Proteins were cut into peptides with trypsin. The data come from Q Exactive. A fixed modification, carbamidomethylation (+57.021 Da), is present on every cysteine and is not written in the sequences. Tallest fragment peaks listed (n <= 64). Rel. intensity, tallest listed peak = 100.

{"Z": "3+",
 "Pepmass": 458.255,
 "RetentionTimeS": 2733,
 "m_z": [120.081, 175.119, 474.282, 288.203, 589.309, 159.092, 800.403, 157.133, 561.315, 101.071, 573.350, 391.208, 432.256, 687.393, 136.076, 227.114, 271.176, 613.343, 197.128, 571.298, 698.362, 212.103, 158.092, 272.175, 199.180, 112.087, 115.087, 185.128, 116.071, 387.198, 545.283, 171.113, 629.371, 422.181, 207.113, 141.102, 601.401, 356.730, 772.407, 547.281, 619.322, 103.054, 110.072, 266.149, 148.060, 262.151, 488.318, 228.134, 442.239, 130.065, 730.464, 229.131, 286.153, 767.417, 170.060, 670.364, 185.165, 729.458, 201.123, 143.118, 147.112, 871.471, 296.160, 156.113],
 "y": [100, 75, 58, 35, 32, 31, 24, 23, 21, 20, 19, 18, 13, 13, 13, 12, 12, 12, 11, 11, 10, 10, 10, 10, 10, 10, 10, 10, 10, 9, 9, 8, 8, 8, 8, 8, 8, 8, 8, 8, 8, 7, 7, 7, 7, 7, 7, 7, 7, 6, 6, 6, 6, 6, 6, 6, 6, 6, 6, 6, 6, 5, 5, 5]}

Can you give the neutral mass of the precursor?
From (m/z − 1.00728) × 3 we get 1371.743 Da.

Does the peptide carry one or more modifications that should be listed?
No modifications to list.

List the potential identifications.
#1 FSRPTPNVWLR (99%)

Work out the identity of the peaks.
{"imm(R-NH3)": 112.09, "imm(F)": 120.08, "y1-NH3": 158.09, "imm(W)": 159.09, "y1": 175.12, "a2": 207.11, "internal PN": 212.10, "y3-NH3^2+": 229.13, "y2-NH3": 271.18, "b5-H2O^2+": 286.15, "y2": 288.20, "internal PTP": 296.16, "b3": 391.21, "internal SRPT": 442.24, "y3": 474.28, "y9-NH3^2+": 561.32, "b5-H2O": 571.30, "y4": 573.35, "b5": 589.31, "y10^2+": 613.34, "y5-NH3": 670.36, "y5": 687.39, "y6-NH3": 767.42, "a7": 772.41, "b7": 800.40}

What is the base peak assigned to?
Peak at m/z 120.081, assigned imm(F): the immonium ion of phenylalanine.

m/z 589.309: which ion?
m/z 589.309 = b5; the first 5 residues (FSRPT), charge 1+.

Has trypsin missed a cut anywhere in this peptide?
No missed sites.

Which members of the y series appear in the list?
y1, y2, y3, y4, y5 and y10.